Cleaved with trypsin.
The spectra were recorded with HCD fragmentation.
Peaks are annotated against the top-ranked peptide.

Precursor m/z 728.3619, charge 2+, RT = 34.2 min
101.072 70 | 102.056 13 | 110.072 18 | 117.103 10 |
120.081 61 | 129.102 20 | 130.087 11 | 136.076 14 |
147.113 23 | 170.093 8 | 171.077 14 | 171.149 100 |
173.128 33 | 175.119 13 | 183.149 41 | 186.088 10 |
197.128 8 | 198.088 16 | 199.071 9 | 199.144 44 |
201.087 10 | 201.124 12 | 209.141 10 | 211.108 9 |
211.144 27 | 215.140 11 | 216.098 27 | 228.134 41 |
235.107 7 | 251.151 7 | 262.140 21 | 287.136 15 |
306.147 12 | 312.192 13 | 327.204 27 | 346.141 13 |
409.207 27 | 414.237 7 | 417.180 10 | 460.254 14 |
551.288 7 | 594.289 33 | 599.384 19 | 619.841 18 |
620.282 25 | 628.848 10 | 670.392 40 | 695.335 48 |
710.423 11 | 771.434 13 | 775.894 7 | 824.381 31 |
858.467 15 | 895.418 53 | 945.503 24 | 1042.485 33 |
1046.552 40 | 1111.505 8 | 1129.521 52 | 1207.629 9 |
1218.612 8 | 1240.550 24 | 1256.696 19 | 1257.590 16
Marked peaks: {"y1": 147.11, "y2": 262.14, "y3": 409.21, "y5": 594.29, "y6": 695.34, "y7": 824.38, "y8": 895.42, "y9": 1042.49, "y10": 1129.52, "y11": 1257.59, "b2": 199.14, "b3": 327.20, "b4": 414.24, "y1-H2O": 129.10, "y1-NH3": 130.09, "y10-H2O": 1111.51, "y11-NH3": 1240.55, "y11-H2O++": 620.28, "a2": 171.15, "int GQ": 186.09, "int QS-H2O": 198.09, "int AE": 201.09, "int QS": 216.10, "int VQ": 228.13, "int SF": 235.11, "int TGQ": 287.14, "int SFA": 306.15, "Imm-Q": 101.07, "Imm-E": 102.06, "Imm-F": 120.08}
Suggested sequence: VVQSFAETGQFDK [secure]
Chemical formula: C65H98N16O22; Bond coverage: 10 of 12; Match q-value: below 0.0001; Neutral mass: 1454.709 Da; Residues the ladder does not order: G9-Q10